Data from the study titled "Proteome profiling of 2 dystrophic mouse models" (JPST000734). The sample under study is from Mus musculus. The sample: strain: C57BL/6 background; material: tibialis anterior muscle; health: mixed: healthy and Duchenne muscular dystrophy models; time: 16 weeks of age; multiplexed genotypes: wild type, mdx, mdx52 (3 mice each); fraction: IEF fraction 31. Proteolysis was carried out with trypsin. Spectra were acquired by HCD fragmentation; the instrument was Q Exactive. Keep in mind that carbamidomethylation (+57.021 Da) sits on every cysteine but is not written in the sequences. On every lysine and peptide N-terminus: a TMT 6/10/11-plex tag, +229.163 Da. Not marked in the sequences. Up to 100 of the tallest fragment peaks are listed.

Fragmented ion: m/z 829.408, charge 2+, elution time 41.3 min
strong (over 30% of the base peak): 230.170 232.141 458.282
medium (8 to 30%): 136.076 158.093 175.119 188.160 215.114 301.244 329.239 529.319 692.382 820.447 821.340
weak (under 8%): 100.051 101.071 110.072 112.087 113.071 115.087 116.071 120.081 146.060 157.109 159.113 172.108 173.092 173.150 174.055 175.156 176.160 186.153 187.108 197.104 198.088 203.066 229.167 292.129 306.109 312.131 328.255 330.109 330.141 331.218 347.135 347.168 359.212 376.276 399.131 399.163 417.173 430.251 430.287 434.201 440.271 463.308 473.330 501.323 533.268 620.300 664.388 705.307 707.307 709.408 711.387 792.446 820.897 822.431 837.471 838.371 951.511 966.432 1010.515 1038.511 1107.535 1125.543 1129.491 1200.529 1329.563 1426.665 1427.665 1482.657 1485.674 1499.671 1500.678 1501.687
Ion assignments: y1 +R = 175.119, y2 +G = 232.141, y3 +D = 347.168, y4 +S = 434.201, y5 +V = 533.268, y6 +S = 620.300, y7 +W(diox) = 838.371, y8 +Q = 966.432, y9 +Y = 1129.491, y10 +A = 1200.529, y11 +E = 1329.563, b1 +V = 329.239, b2 +E = 458.282, b3 +A = 529.319, b4 +Y = 692.382, b5 +Q = 820.447, b6 +W(diox) = 1038.511, b7 +S = 1125.543, b10 +VSD = 1426.665, y1-18 = 157.109, y1-17 = 158.093, y2-17 = 215.114, y3-17 = 330.141, y4-17 = 417.173, y7-17 = 821.340, b2-18 = 440.271, b7-18 = 1107.535, a1 = 301.244, a2 = 430.287, a3 = 501.323, a4 = 664.388, a5 = 792.446, a6 = 1010.515, prec-17^2+ = 820.897, SV-28 internal = 159.113, SV internal = 187.108, SD internal = 203.066, YQ internal = 292.129, W(diox)S internal = 306.109, QW(diox) internal = 347.135, imm Q = 101.071, imm R-17 = 112.087, imm Y = 136.076, intact tag = 230.170, b10 iso1 = 1427.665
Peptide call: VEAYQW(diox)SVSDGR
Chance of being right: 90%
PTMs: dioxidation on W6 | Elemental formula: C69[13C]4H109N18[15N]O25 | Organism: Mus musculus | Neutral mass: 1656.801 Da